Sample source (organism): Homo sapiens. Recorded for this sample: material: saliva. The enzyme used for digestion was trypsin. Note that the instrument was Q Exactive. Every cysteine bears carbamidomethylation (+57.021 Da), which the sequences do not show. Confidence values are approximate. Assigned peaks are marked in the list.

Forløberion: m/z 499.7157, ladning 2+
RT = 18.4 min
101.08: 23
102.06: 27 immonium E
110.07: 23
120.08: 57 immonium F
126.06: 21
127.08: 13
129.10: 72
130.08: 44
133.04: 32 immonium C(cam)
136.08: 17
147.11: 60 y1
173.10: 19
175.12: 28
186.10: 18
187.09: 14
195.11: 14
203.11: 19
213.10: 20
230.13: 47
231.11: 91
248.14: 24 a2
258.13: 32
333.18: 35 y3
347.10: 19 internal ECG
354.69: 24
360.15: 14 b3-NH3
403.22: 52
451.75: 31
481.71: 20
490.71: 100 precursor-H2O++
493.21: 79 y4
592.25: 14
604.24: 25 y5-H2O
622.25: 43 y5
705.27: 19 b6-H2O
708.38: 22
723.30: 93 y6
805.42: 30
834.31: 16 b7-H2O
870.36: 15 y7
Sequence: QFTECGEK
Reliability: 99%
Modified residues: only the fixed ones
Chemical formula: C41H63N11O16S
Error: -0.6 ppm
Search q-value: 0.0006
Source protein: Calcium-activated chloride channel regulator 4 (CLCA4, Q14CN2)
Position in protein: 120-127
Organism: Homo sapiens
Measured neutral mass: 997.417 Da
Stretches of unproven order: G6-E7